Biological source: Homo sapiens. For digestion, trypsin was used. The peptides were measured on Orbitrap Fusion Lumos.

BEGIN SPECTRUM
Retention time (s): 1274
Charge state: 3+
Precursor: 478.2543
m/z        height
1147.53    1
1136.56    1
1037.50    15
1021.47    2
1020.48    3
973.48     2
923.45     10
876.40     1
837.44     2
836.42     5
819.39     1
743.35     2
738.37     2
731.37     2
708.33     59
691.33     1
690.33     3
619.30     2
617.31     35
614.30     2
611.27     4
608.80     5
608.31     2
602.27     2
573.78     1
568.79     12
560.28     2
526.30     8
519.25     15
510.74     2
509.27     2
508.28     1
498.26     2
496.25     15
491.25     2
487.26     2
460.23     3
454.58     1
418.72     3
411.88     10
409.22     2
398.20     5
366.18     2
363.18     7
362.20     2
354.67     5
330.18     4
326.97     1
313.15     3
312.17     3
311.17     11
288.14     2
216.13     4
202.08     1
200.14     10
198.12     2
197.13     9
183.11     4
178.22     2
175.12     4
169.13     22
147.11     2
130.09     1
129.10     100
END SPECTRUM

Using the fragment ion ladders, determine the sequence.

The neutral mass is 1431.741 Da for the 3+ precursor at m/z 478.2543.

y ions, from the C-terminus, starting at water plus a proton (19.018):
y1 175.12: +156.10 = R
y3 409.22: +234.10 = a mass that would fit A + Y, or F + S, or H + P
y4 496.25: +87.03 = S
y5 611.27: +115.02 = D
y6 708.33: +97.06 = P
y7 836.42: +128.09 = K
y8 923.45: +87.03 = S
y9 1037.50: +114.05 = N
y10 1136.56: +99.06 = V
Remainder from the last y ion to MH+: 296.19 = a gap (residues unknown)

Reading, N- to C-terminus: <gap 296.19>VNSKPDS<gap 234.10>R (unresolved stretches are given as masses).

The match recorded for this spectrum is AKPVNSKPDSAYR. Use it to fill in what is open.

296.19 Da is AKP, whose residues add up to 296.185.
234.10 Da is AY, whose residues add up to 234.100.
Whole peptide: calculated 1431.747 Da, measured 1431.741.

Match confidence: 99%
Peaks accounted for: 169.13 [int(PV-CO)], 175.12 [y1], 183.11 [b2-NH3], 197.13 [int(PV)], 198.12 [int(SK-H2O)], 200.14 [b2], 202.08 [int(NS)], 216.13 [int(SK)], 311.17 [int(PVN)], 330.18 [int(NSK)], 354.67 [y6++], 398.20 [int(PVNS)], 409.22 [y3], 411.88 [y11+++], 418.72 [y7++], 454.58 [y12+++], 496.25 [y4], 510.74 [y9-NH3++], 519.25 [y9++], 526.30 [int(PVNSK)], 560.28 [y10-NH3++], 568.79 [y10++], 608.31 [y11-H2O++], 608.80 [y11-NH3++], 611.27 [y5], 617.31 [y11++], 708.33 [y6], 819.39 [y7-NH3], 836.42 [y7], 923.45 [y8], 1037.50 [y9], 1136.56 [y10]
Probably mixed in: HPAGPPGEAQEGSAK/3 at m/z 478.23, with 147.11 [y1], 362.20 [y4], 363.18 [b4], 460.23 [b5], 614.30 [b7], 619.30 [y6], 690.33 [y7], 743.35 [b8], 876.40 [y9]